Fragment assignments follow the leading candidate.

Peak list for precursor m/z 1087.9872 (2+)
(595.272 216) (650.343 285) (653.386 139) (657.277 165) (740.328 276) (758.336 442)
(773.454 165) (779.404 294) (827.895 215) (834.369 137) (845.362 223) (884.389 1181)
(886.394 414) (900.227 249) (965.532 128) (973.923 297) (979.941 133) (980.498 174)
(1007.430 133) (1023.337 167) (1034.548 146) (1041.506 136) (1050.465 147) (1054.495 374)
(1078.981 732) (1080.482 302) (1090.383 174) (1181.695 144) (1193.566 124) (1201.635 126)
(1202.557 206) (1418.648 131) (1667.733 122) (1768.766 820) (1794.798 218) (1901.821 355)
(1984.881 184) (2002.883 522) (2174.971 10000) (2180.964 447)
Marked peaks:
650.343: y_6
779.404: y_7
1054.495: y_9
1667.733: y_14
834.369: y_14 2+
1901.821: y_16
2002.883: y_17
595.272: b_6
758.336: b_7
845.362: b_8
657.277: y_11-NH3 2+
1984.881: y_17-H2O
740.328: b_7-H2O
1078.981: p-H2O 2+
2174.971: p
Assignment: TATYASYSEFC[Propionamide]TEGGIEFK
Chance of being right: 0.70
Precursor neutral mass: 2173.960 Da

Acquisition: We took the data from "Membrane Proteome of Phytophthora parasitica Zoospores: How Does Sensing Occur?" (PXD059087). Origin (species): Phytophthora nicotianae. Recorded for this sample: material: zoospore cell body membrane fraction; time: zoospore stage; medium: V8 liquid medium, then 2% water agar for 7 days, zoospores released in water; extract: membrane-enriched (Mem-PER), SDS-PAGE gel band in-gel tryptic digest. The proteins had been digested by trypsin. Acquired on timsTOF Pro.